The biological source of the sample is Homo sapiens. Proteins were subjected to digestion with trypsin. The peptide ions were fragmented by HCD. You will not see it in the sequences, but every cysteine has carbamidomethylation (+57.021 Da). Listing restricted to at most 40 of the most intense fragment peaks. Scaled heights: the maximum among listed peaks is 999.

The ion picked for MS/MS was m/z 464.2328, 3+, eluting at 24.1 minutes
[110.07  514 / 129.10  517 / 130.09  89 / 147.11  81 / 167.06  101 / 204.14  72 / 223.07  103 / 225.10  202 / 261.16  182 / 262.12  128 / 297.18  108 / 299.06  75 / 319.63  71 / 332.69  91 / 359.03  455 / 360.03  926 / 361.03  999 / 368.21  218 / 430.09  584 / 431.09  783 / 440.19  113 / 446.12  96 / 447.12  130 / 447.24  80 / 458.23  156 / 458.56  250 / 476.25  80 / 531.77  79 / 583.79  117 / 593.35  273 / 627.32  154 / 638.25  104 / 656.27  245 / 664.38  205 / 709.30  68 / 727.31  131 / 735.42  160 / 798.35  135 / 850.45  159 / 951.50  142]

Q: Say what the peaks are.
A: 110.07 = H immonium | 129.10 = y1-H2O | 130.09 = y1-NH3 | 147.11 = y1 | 204.14 = y2 | 225.10 = b2 | 261.16 = y3 | 262.12 = b5-H2O++ | 297.18 = y6++ | 319.63 = b6-H2O++ | 332.69 = y7++ | 368.21 = y8++ | 440.19 = b4 | 458.23 = prec-H2O+++ | 458.56 = prec-H2O+++ isotope | 476.25 = y10++ | 531.77 = y11-NH3++ | 583.79 = y12++ | 593.35 = y6 | 627.32 = y13++ | 638.25 = b6-H2O | 656.27 = b6 | 664.38 = y7 | 709.30 = b7-H2O | 727.31 = b7 | 735.42 = y8 | 798.35 = b8 | 850.45 = y9 | 951.50 = y10

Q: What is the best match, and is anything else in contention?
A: HSSQTDAAKGFGGK
Confidence in the match: almost certain, 99%

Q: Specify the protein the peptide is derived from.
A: Hematopoietic lineage cell-specific protein (HCLS1, P14317), residues 110 to 123.

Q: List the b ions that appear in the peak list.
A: b2, b4, b6, b7 and b8.